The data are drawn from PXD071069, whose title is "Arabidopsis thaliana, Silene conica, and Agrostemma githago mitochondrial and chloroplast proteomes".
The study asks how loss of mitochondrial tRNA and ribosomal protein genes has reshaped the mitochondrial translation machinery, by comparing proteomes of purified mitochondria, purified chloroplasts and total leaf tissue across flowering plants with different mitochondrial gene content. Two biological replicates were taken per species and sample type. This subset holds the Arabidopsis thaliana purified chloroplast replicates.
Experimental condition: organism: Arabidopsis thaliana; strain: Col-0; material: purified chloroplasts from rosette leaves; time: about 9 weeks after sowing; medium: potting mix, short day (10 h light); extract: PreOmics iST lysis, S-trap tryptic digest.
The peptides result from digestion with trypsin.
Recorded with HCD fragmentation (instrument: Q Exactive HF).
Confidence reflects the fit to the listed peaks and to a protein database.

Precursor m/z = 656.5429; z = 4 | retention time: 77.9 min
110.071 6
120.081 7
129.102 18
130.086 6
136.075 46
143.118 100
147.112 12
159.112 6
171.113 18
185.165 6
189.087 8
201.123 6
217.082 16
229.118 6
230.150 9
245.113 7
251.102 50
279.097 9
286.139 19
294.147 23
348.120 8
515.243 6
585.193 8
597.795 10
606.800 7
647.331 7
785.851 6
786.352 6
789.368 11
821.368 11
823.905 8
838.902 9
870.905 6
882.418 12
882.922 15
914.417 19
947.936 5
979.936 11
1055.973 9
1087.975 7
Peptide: GLDYSEMSVAYRPSHADATYDM[Oxidation]K
Confidence: fairly high, 90%
Modifications: oxidation on M22
Molecular formula: C112H167N29O40S2
Monoisotopic mass: 2622.1367 Da
Matched intensity: 87%
Bonds covered: 10 of 22
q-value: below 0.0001
Marked peaks: 110.071 (imm. H), 129.102 (y1-18), 130.086 (y1-17), 136.075 (imm. Y), 143.118 (a2), 147.112 (y1), 171.113 (b2), 189.087 (internal SE-28), 201.123 (internal LD-28), 217.082 (internal SE), 229.118 (internal LD), 230.150 (y2-64), 251.102 (internal YS), 279.097 (internal DY), 286.139 (b3), 294.147 (y2), 348.120 (internal SEM), 785.851 (y13^2), 786.352 (y13^2+i), 789.368 (y14-64^2), 821.368 (y14^2), 838.902 (y15-64^2), 870.905 (y15^2), 882.418 (y16-64^2), 882.922 (y16-64^2+i), 914.417 (y16^2), 947.936 (y17-64^2), 979.936 (y17^2), 1055.973 (y19-64^2), 1087.975 (y19^2)